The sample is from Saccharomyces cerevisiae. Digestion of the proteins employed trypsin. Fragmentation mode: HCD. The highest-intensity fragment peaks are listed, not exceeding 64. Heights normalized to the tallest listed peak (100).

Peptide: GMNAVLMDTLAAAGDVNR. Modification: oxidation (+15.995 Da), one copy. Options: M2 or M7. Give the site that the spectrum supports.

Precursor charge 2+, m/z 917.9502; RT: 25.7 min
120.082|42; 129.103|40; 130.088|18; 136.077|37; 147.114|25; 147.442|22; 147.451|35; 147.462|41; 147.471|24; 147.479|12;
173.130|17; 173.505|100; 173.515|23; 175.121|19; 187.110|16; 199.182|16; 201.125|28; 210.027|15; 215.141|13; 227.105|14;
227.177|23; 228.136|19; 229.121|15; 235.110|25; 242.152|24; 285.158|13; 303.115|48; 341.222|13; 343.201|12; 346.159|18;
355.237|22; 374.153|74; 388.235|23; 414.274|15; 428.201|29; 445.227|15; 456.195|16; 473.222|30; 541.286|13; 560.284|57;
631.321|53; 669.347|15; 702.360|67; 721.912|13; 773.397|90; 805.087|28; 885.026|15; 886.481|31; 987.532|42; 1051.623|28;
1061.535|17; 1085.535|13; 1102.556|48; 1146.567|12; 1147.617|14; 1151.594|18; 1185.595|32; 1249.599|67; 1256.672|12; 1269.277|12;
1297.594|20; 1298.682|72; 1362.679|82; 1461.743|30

Supporting ion data: b4 at 374.153, y12 at 1249.599 and y13 at 1362.679. Fit: M7, not M2. M7 bears the modification, and the peptide is GMNAVLM[Oxidation]DTLAAAGDVNR.

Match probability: 99%
Ion assignments: 175.121 is y1, 215.141 is internal-TL, 285.158 is internal-NAV, 303.115 is b3, 346.159 is a4, 374.153 is b4, 388.235 is y3, 445.227 is a5, 456.195 is b5-NH3, 473.222 is b5, 560.284 is y5, 631.321 is y6, 669.347 is b7-CH4SO, 702.360 is y7, 773.397 is y8, 886.481 is y9, 987.532 is y10, 1085.535 is y11-NH3, 1102.556 is y11, 1185.595 is y12-CH4SO, 1249.599 is y12, 1298.682 is y13-CH4SO, 1362.679 is y13, 1461.743 is y14